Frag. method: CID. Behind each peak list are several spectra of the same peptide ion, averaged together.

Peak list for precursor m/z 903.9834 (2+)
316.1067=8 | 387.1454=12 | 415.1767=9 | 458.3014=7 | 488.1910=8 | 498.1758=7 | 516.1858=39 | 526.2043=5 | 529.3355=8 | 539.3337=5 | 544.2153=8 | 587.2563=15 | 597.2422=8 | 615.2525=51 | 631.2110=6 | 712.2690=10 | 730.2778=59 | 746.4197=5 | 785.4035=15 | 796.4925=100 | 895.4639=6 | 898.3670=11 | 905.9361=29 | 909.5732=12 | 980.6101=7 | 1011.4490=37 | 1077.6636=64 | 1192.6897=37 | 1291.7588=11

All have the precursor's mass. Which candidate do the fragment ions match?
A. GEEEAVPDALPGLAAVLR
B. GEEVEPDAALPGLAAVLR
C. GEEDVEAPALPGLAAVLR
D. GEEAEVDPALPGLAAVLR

Chosen: D (GEEAEVDPALPGLAAVLR).

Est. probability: 0.99
Fragment annotation:
316.1067: b(3)
387.1454: b(4)
415.1767: internal-AEVD
458.3014: y(4)
488.1910: a(5)
498.1758: b(5)-H2O
516.1858: b(5)
529.3355: y(5)
539.3337: y(11)²⁺
587.2563: a(6)
597.2422: b(6)-H2O
615.2525: b(6)
712.2690: b(7)-H2O
730.2778: b(7)
746.4197: y(15)²⁺
796.4925: y(8)
895.4639: parent-NH3²⁺
898.3670: b(9)
909.5732: y(9)
980.6101: y(10)
1011.4490: b(10)
1077.6636: y(11)
1192.6897: y(12)
1291.7588: y(13)